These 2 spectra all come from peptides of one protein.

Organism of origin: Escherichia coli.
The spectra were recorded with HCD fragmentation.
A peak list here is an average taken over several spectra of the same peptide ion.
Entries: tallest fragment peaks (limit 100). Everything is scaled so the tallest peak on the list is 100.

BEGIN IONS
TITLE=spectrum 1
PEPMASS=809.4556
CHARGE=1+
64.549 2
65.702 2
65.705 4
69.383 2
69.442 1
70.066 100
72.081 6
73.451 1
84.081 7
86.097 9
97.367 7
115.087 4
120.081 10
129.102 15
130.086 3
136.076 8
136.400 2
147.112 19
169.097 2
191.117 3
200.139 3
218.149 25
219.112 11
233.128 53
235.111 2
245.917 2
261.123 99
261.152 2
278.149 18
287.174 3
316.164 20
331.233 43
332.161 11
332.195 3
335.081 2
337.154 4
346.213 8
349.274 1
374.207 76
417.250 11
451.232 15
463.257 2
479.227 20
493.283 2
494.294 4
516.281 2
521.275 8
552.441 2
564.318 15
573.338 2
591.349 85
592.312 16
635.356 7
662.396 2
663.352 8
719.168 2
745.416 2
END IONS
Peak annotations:
y1 +K	147.112
y2 +A	218.149
y3 +L	331.233
y4 +Y	494.294
y5 +P	591.349
b2 +FA	219.112
b3 +P	316.164
b4 +Y	479.227
b5 +L	592.312
b6 +A	663.352
y1-H2O	129.102
y2-H2O	200.139
a2	191.117
a4	451.232
a5	564.318
a6	635.356
internal AP	169.097
internal PY-CO	233.128
internal PY	261.123
internal APY	332.161
internal PYL	374.207
imm(P)	70.066
imm(K-NH3)	84.081
imm(L/I)	86.097
imm(F)	120.081
imm(Y)	136.076
Leading candidate: FAPYLAK
Estimated confidence: 99%

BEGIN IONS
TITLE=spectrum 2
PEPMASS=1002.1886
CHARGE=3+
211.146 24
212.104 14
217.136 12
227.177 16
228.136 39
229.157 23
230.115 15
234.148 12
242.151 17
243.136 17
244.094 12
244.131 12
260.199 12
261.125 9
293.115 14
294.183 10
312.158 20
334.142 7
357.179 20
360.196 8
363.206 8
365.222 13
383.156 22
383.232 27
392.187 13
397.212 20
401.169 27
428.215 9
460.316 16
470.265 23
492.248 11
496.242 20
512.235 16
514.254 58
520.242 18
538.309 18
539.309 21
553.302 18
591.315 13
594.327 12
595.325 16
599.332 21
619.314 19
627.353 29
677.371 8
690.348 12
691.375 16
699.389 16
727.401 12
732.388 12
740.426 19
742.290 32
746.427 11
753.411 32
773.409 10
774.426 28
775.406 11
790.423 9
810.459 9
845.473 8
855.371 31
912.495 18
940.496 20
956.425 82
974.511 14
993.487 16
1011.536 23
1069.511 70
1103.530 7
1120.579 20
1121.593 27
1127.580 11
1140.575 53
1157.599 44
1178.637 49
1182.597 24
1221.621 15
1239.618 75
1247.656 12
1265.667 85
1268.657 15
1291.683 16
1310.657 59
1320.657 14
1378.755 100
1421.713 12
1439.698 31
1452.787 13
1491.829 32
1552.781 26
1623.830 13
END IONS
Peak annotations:
y2 +SK	234.148
y3 +Y	397.212
y4 +D	512.235
y6 +DD	742.290
y7 +L	855.371
y8 +T	956.425
y9 +L	1069.511
y10 +L	1182.597
y11 +G	1239.618
y12 +A	1310.657
y13 +E	1439.698
y14 +L	1552.781
y15 +A	1623.830
b3 +GGI	228.136
b5 +YE	520.242
b6 +V	619.314
b7 +L	732.388
b9 +AH	940.496
b10 +A	1011.536
b11 +E	1140.575
b12 +K	1268.657
b13 2+ +L	691.375
b14 +A	1452.787
y11-H2O	1221.621
y13-H2O	1421.713
b15-H2O 2+	774.426
a5	492.248
a6	591.315
a9	912.495
internal AGL	242.151
internal YEV	392.187
Leading candidate: GGIYEVLAHAEKLALEAGLLTLDDDYSK
Estimated confidence: 99%

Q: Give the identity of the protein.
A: D-serine dehydratase (dsdA, P00926).

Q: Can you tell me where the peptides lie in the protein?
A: FAPYLAK (59-65), GGIYEVLAHAEKLALEAGLLTLDDDYSK (121-148).

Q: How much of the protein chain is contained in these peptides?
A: Of 442 residues, they cover 35 (8%).